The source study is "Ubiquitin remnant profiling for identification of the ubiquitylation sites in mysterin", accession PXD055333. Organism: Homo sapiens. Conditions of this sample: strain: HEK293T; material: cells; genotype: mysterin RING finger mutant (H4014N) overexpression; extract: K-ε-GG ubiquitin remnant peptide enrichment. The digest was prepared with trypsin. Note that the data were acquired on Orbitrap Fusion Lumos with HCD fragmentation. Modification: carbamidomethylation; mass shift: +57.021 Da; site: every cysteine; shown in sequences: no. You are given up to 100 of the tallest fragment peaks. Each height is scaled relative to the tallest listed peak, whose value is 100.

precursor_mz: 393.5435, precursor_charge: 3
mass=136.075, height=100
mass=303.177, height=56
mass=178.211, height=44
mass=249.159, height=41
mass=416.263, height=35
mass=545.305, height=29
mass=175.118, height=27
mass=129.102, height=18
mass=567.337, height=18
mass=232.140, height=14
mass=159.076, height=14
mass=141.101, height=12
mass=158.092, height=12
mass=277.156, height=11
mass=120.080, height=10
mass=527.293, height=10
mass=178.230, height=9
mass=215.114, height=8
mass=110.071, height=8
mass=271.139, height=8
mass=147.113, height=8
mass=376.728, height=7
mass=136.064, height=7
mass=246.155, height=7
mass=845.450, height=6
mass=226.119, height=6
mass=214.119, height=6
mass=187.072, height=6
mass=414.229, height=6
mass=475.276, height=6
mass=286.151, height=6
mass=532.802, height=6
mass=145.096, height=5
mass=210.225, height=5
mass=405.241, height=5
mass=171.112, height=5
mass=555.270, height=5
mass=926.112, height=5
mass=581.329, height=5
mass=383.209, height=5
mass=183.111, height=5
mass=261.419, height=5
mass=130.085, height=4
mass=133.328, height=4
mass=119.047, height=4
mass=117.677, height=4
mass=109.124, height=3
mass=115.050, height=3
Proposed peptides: {"YLDK[+114.0429]ELAGR": "almost certain"}
Mods: a diglycine remnant of ubiquitin on K4 | Elemental formula: C51H83N15O17 | Calculated monoisotopic mass: 1177.6091 Da | Mass error: -0.4 ppm | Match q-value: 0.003 | Protein: Golgi-associated PDZ and coiled-coil motif-containing protein (GOPC, Q9HD26) | Location: 209-217 | Measured neutral mass: 1177.609 Da | Order not shown by the fragments: Y1-L2, D3-K4
Ion assignments: 136.075 imm(Y) | 158.092 y1-NH3 | 175.118 y1 | 215.114 y2-NH3 | 232.140 y2 | 249.159 a2 | 277.156 b2 | 286.151 y3-NH3 | 303.177 y3 | 416.263 y4 | 527.293 y5-H2O | 545.305 y5